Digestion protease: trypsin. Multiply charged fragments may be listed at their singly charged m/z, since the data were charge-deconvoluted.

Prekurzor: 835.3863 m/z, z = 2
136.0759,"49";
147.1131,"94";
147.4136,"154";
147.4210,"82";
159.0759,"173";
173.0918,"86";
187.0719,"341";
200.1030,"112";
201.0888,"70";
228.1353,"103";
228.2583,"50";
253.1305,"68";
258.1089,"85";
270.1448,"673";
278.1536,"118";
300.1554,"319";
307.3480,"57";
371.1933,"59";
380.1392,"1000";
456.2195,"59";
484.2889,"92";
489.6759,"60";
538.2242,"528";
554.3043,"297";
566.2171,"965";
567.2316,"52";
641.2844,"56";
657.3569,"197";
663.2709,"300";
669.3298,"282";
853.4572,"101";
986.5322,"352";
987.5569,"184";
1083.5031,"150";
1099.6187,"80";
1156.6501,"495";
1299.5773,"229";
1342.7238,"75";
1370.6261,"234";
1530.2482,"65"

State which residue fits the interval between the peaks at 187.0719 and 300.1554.
Between the peaks lies a gap of 113.0835, matching leucine or isoleucine (L/I), for which the residue mass is 113.0841.

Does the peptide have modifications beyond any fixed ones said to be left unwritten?
Yes, this peptide has deamidation on N11.

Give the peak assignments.
b2 = 187.0719, b3 = 300.1554, y4 = 554.3043, y5 = 669.3298, y12 = 1370.6261, y11 = 1299.5773, a2 = 159.0759, y9 = 1083.5031, y2 = 278.1536, y7 = 853.4572, y1 = 147.1131, b4 = 371.1933, y11-H2O++ = 641.2844, Imm-Y = 136.0759

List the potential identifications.
1. GELADTDDALN[+0.9840]YLMK	confident, 99%

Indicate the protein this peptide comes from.
UDP-glucose:glycoprotein glucosyltransferase (LOC113492729, A0A7E5VCZ8, Trichoplusia ni), residues 681 to 695.

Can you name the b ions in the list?
b2, b3 and b4.

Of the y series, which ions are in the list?
y1, y2, y4, y5, y7, y9, y11 and y12.

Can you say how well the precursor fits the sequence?
m/z (calc) = 835.3849; error = +1.7 ppm.